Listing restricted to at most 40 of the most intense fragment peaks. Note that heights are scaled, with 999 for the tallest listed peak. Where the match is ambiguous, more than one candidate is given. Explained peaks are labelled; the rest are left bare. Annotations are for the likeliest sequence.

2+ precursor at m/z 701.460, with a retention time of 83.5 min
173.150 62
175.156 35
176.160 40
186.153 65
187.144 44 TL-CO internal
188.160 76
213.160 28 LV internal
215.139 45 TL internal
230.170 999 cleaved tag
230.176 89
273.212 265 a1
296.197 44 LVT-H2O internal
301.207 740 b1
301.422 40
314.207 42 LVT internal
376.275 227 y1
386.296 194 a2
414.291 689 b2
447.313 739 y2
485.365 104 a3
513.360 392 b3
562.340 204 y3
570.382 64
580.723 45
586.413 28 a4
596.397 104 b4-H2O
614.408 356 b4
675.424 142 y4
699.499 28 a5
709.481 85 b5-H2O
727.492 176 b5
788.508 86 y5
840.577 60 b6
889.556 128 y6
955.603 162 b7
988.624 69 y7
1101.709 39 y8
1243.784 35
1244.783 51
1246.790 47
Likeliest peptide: [TMT6plex]-ALVTLLDAK[TMT6plex]
Chance of being right: 0.99
PTMs: a TMT 6/10/11-plex tag on the N-terminus and a TMT 6/10/11-plex tag on K9
Calculated monoisotopic mass: 1400.9008 Da
Bond coverage: 8 of 8
Source protein: Protein phosphatase 1F (Ppm1f, Q8CGA0)
Location: 112-120
Protein's organism: Mus musculus

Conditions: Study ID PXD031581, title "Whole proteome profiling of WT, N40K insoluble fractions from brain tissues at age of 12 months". Sampled organism(s): Mus musculus. Sample conditions: run type: fraction series; material: hippocampus; time: 12 months of age; extract: RIPA-insoluble fraction (8 M urea, 2% SDS); tmt mix: wild type and N40K transgenic; fraction: 36. Digest: trypsin. Data were collected with HCD fragmentation on Q Exactive HF.